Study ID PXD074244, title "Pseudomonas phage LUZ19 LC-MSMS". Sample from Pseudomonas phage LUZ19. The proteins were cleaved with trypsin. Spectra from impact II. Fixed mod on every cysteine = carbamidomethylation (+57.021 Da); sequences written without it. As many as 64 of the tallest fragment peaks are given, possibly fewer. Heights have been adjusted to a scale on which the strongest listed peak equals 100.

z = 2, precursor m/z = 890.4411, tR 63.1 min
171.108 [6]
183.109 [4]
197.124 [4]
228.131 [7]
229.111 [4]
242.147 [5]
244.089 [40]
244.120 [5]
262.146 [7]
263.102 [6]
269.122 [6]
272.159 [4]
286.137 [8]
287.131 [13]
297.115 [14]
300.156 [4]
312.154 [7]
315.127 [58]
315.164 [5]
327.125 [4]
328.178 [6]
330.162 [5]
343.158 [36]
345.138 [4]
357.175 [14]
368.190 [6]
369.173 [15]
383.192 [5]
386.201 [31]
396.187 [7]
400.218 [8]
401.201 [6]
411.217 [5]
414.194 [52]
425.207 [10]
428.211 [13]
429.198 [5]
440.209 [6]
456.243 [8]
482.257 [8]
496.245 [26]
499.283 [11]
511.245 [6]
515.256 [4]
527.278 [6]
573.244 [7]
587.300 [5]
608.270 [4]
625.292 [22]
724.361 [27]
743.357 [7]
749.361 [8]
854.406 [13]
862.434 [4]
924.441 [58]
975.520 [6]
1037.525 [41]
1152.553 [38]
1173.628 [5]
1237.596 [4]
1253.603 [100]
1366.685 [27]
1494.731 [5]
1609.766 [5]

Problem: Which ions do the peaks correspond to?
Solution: y2 = 262.146 | y3 = 425.207 | y4 = 496.245 | y5 = 625.292 | y6 = 724.361 | y8 = 924.441 | y9 = 1037.525 | y10 = 1152.553 | y11 = 1253.603 | y12 = 1366.685 | y14 = 1494.731 | y15 = 1609.766 | b3 = 286.137 | b4 = 343.158 | b5 = 414.194 | b6 = 527.278 | b8 = 743.357 | y5-NH3 = 608.270 | b5-H2O = 396.187 | a4 = 315.164 | a5 = 386.201 | a6 = 499.283 | internal GAI = 242.147 | internal DLA = 300.156 | internal AN[Deamidated]GA = 315.127 | internal N[Deamidated]GAI = 357.175 | internal AITD = 401.201 | internal DLAE = 429.198

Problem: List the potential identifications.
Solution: VAN[Deamidated]GAITDLAEVEAYSR
Reliability: almost certain